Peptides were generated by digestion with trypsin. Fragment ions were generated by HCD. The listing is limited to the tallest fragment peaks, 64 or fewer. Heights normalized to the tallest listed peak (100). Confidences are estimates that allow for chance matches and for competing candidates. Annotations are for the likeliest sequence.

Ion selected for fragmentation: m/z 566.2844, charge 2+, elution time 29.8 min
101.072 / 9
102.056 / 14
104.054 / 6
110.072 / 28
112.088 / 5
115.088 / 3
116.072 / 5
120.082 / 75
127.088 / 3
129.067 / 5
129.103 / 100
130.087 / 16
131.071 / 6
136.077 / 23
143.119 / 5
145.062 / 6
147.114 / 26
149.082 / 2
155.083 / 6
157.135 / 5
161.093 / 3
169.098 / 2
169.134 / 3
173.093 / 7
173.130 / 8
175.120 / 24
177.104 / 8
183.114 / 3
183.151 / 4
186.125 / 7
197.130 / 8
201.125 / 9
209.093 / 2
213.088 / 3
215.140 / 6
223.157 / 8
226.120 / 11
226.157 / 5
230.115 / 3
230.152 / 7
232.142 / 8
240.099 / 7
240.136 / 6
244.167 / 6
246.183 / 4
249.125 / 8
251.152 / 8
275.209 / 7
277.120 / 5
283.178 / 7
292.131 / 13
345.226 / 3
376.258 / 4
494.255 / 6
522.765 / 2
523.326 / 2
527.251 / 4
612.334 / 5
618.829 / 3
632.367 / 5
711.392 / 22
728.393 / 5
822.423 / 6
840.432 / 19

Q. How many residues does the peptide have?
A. The peptide is 10 residues long.

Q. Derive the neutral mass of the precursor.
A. The calculation (m/z − 1.00728) × 2 returns 1130.554 Da.

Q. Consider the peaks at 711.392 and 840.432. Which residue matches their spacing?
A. The gap equals 129.040 and corresponds to glutamate (E), which has a residue mass of 129.043.

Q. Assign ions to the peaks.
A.
129.103 y1-H2O
120.082 immonium F
147.114 y1
711.392 y6
840.432 y7
130.087 y1-NH3
102.056 immonium E
292.131 b3
275.209 y2
104.054 immonium M
822.423 y7-H2O
145.062 b2
494.255 y8²⁺
376.258 y3
522.765 y9²⁺
523.326 y4

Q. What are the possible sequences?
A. SGFEGMFTKK
Estimated confidence: confident
Next best: none in contention

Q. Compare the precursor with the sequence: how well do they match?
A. m/z (calc) = 566.2788; error = +9.9 ppm.

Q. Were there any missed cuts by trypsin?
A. Missed after K9; count 1.